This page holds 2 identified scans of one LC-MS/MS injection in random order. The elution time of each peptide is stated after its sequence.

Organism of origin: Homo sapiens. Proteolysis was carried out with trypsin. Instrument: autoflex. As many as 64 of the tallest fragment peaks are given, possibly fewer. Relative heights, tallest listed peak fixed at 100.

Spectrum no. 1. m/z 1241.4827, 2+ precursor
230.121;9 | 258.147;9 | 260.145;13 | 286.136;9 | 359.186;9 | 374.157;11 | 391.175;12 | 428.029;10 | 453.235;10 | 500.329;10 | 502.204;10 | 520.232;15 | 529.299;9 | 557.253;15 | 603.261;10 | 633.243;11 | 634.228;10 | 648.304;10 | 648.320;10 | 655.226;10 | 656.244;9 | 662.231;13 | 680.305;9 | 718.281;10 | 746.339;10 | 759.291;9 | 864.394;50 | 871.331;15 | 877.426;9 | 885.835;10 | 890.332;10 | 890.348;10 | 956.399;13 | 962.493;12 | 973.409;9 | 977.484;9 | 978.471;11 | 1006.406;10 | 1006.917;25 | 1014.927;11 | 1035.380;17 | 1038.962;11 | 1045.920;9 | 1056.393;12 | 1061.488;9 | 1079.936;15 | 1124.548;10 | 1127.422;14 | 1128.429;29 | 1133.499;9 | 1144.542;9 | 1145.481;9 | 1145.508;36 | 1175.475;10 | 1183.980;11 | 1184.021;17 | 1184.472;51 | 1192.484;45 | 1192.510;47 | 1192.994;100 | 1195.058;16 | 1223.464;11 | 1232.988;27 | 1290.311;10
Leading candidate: DLGSTEDGDGT[Phospho]DDFLTDKEDEK
Confidence: 0.99
Alternatives: none found
Marked peaks:
230.121;9 ? | 258.147;9 a3 | 260.145;13 ? | 286.136;9 b3 | 359.186;9 ? | 374.157;11 y3-NH3 | 391.175;12 y3 | 428.029;10 ? | 453.235;10 ? | 500.329;10 ? | 502.204;10 y4-H2O | 520.232;15 y4 | 529.299;9 ? | 557.253;15 ? | 603.261;10 b6 | 633.243;11 ? | 634.228;10 ? | 648.304;10 ? | 648.320;10 y5 | 655.226;10 ? | 656.244;9 ? | 662.231;13 ? | 680.305;9 ? | 718.281;10 b7 | 746.339;10 ? | 759.291;9 y12-H2O++ | 864.394;50 y7 | 871.331;15 ? | 877.426;9 ? | 885.835;10 ? | 890.332;10 b9 | 890.348;10 ? | 956.399;13 ? | 962.493;12 ? | 973.409;9 ? | 977.484;9 y8 | 978.471;11 ? | 1006.406;10 y18-H3PO4++ | 1006.917;25 ? | 1014.927;11 ? | 1035.380;17 ? | 1038.962;11 ? | 1045.920;9 ? | 1056.393;12 ? | 1061.488;9 ? | 1079.936;15 ? | 1124.548;10 y9 | 1127.422;14 y20++ | 1128.429;29 ? | 1133.499;9 ? | 1144.542;9 ? | 1145.481;9 ? | 1145.508;36 ? | 1175.475;10 y21-NH3++ | 1183.980;11 y21++ | 1184.021;17 ? | 1184.472;51 ? | 1192.484;45 ? | 1192.510;47 prec-H3PO4++ | 1192.994;100 ? | 1195.058;16 ? | 1223.464;11 ? | 1232.988;27 prec-NH3++ | 1290.311;10 ?
Retention time: 38.4 min

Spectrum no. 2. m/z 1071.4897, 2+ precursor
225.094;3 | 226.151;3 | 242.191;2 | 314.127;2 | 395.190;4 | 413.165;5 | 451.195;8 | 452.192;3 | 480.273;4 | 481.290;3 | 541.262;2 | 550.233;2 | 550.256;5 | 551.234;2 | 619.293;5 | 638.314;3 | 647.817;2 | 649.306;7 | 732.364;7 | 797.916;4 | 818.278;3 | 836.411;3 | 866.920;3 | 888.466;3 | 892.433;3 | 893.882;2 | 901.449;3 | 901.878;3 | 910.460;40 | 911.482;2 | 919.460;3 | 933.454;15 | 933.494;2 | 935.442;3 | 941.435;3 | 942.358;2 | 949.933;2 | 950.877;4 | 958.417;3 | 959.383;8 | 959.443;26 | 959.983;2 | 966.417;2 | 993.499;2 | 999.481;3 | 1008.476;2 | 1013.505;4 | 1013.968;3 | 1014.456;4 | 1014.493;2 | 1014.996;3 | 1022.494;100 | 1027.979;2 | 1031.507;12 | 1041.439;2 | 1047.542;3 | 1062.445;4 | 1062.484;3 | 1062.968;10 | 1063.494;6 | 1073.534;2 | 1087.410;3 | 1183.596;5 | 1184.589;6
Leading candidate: SHPEVS[Phospho]IEHLGQVVQC[Carbamidomethyl]SR
Confidence: 0.99
Alternatives: none found
Marked peaks:
225.094;3 b2 | 226.151;3 ? | 242.191;2 ? | 314.127;2 ? | 395.190;4 ? | 413.165;5 ? | 451.195;8 b4 | 452.192;3 ? | 480.273;4 ? | 481.290;3 ? | 541.262;2 ? | 550.233;2 y4 | 550.256;5 b5 | 551.234;2 ? | 619.293;5 b6-H3PO4 | 638.314;3 ? | 647.817;2 y11-H2O++ | 649.306;7 y5 | 732.364;7 b7-H3PO4 | 797.916;4 ? | 818.278;3 ? | 836.411;3 ? | 866.920;3 ? | 888.466;3 ? | 892.433;3 ? | 893.882;2 ? | 901.449;3 ? | 901.878;3 ? | 910.460;40 y16-H3PO4++ | 911.482;2 ? | 919.460;3 ? | 933.454;15 y8 | 933.494;2 ? | 935.442;3 b17-H3PO4++ | 941.435;3 ? | 942.358;2 ? | 949.933;2 ? | 950.877;4 ? | 958.417;3 ? | 959.383;8 b8 | 959.443;26 y16++ | 959.983;2 ? | 966.417;2 ? | 993.499;2 ? | 999.481;3 ? | 1008.476;2 ? | 1013.505;4 ? | 1013.968;3 ? | 1014.456;4 ? | 1014.493;2 ? | 1014.996;3 ? | 1022.494;100 prec-H3PO4++ | 1027.979;2 y17++ | 1031.507;12 ? | 1041.439;2 ? | 1047.542;3 ? | 1062.445;4 ? | 1062.484;3 prec-H2O++ | 1062.968;10 prec-NH3++ | 1063.494;6 ? | 1073.534;2 ? | 1087.410;3 ? | 1183.596;5 y10 | 1184.589;6 y10 iso1
Retention time: 41.1 min